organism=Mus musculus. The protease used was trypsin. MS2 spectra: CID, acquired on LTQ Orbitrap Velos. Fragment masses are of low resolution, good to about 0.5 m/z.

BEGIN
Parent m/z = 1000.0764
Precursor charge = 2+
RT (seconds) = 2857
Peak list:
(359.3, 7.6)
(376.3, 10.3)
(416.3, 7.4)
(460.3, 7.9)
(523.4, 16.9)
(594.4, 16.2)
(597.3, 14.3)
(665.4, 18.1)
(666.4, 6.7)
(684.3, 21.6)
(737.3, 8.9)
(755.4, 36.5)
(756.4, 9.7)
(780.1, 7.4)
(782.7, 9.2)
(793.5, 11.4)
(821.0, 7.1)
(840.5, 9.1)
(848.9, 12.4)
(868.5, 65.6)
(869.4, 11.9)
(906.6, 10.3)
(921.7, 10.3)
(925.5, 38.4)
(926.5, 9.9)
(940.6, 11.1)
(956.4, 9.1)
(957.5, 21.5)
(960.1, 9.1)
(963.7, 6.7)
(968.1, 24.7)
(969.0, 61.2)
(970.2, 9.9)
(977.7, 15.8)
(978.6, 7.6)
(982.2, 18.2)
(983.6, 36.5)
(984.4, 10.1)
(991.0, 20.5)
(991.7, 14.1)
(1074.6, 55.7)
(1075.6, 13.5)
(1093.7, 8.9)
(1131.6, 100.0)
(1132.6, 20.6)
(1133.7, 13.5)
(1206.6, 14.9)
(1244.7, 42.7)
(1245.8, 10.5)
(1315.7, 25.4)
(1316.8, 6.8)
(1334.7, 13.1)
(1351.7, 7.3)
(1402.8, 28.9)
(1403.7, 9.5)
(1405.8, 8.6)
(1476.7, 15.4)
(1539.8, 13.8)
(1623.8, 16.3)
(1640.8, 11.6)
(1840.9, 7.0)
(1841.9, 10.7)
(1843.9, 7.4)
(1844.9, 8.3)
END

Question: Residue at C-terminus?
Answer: Lysine, written K.

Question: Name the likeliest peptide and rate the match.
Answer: [+229.1629]-ETHSALGPALQAAFK[+229.1629] 99%

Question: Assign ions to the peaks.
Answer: 376.3 -> y1+; 460.3 -> b2+; 523.4 -> y2+; 594.4 -> y3+; 597.3 -> b3+; 665.4 -> y4+; 684.3 -> b4+; 737.3 -> b5-H2O+; 755.4 -> b5+; 756.4 -> b5+ isotope; 793.5 -> y5+; 821.0 -> y14++; 840.5 -> a6+; 868.5 -> b6+; 869.4 -> b6+ isotope; 906.6 -> y6+; 925.5 -> b7+; 926.5 -> b7+ isotope; 991.0 -> precursor-H2O++; 1074.6 -> y8+; 1075.6 -> y8+ isotope; 1131.6 -> y9+; 1132.6 -> y9+ isotope; 1206.6 -> b10+; 1244.7 -> y10+; 1245.8 -> y10+ isotope; 1315.7 -> y11+; 1334.7 -> b11+; 1402.8 -> y12+; 1403.7 -> y12+ isotope; 1405.8 -> b12+; 1476.7 -> b13+; 1539.8 -> y13+; 1623.8 -> b14+; 1640.8 -> y14+

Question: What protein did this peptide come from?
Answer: SEC24 homolog B, COPII coat complex component (Sec24b, Q80ZX0), residues 768 to 782.

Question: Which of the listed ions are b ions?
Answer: b2, b3, b4, b5, b6, b7, b10, b11, b12, b13 and b14.